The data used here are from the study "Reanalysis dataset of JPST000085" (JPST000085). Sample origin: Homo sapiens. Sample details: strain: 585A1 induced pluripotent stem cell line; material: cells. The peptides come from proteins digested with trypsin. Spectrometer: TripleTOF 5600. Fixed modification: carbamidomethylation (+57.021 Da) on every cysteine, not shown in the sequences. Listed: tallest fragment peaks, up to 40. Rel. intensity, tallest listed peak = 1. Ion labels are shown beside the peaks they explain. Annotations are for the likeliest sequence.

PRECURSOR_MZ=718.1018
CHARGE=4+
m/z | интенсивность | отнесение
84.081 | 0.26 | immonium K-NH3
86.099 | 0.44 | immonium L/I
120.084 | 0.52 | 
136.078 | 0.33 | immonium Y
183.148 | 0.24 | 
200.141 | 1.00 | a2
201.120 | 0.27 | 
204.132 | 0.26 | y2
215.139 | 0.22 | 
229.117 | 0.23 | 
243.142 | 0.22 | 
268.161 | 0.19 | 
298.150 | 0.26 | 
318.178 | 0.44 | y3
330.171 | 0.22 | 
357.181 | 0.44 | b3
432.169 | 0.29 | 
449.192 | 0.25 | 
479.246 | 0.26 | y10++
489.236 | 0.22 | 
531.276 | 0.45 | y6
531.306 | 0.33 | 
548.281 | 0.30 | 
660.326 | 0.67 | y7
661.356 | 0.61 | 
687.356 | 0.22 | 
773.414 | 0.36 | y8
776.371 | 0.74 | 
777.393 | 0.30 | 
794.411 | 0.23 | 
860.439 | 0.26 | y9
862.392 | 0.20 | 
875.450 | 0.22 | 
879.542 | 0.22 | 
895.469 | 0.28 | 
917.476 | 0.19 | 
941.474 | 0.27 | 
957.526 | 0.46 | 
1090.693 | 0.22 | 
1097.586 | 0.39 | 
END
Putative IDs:
1. NIELFFSGSAKPIYDDDPSLEGGVNGK	0.90
Formula: C128H193N31O44 | Monoisotopic mass: 2868.3818 Da | Share of listed intensity explained: 38% | Bonds covered: 8 of 26 | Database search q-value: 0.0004 | Taxon: Homo sapiens | Residues the ladder does not order: N1-E3, L4-D17, G22-V24, G26-K27